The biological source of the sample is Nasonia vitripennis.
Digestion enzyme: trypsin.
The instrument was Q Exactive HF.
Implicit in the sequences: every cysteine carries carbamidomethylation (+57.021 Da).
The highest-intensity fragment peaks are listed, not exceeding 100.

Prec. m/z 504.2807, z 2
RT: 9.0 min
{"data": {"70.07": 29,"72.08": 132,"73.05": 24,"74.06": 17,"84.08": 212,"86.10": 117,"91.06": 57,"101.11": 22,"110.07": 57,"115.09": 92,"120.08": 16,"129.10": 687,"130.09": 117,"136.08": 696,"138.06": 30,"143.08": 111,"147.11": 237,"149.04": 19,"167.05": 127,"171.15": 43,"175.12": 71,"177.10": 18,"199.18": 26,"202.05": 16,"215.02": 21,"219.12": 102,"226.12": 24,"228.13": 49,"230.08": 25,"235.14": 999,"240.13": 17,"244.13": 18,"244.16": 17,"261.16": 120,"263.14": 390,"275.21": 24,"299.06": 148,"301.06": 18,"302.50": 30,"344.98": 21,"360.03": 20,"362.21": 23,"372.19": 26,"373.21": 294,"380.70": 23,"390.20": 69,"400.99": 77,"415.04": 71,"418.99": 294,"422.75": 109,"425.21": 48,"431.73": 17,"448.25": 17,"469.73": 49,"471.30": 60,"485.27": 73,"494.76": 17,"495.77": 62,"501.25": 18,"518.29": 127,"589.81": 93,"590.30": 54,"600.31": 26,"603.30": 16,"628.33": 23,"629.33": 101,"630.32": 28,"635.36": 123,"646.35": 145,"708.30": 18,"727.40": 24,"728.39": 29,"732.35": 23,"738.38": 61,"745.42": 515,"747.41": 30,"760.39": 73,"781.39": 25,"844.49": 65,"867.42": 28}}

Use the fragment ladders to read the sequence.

A neutral mass of 1006.547 Da follows from the precursor at m/z 504.2807 with charge 2+.

y ions read from the C-terminal end; the starting point is water plus a proton (19.018):
y1 147.11: +128.09 = K
y2 261.16: +114.05 = N
y3 390.20: +129.04 = E
y4 518.29: +128.09 = K
y5 646.35: +128.06 = Q
y6 745.42: +99.07 = V
y7 844.49: +99.07 = V
The last y ion falls 163.06 short of MH+, which corresponds to Y

b ions read from the N-terminal end; the starting point is a proton (1.007):
b2 263.14: +262.13 = a gap that could be V + Y
b3 362.21: +99.07 = V
b 747.41: +385.20 = a gap (residues unknown)
Delta (MH+ - H2O - last b): 242.13 = a gap that could be E + L/I, or K + N

It matches YVVQKENK, which is 1006.545 Da by calculation.

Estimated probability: 0.99
Ions assigned:
* 72.08 = imm(V)
* 84.08 = imm(K-NH3)
* 101.11 = imm(K)
* 129.10 = y1-H2O
* 130.09 = y1-NH3
* 136.08 = imm(Y)
* 147.11 = y1
* 228.13 = internal VQ
* 235.14 = a2
* 244.13 = y2-NH3
* 261.16 = y2
* 263.14 = b2
* 362.21 = b3
* 372.19 = y3-H2O
* 373.21 = y6(2+)
* 390.20 = y3
* 422.75 = y7(2+)
* 485.27 = internal VQKE
* 495.77 = p-NH3(2+)
* 518.29 = y4
* 628.33 = y5-H2O
* 629.33 = y5-NH3
* 646.35 = y5
* 727.40 = y6-H2O
* 728.39 = y6-NH3
* 745.42 = y6
* 747.41 = b6
* 844.49 = y7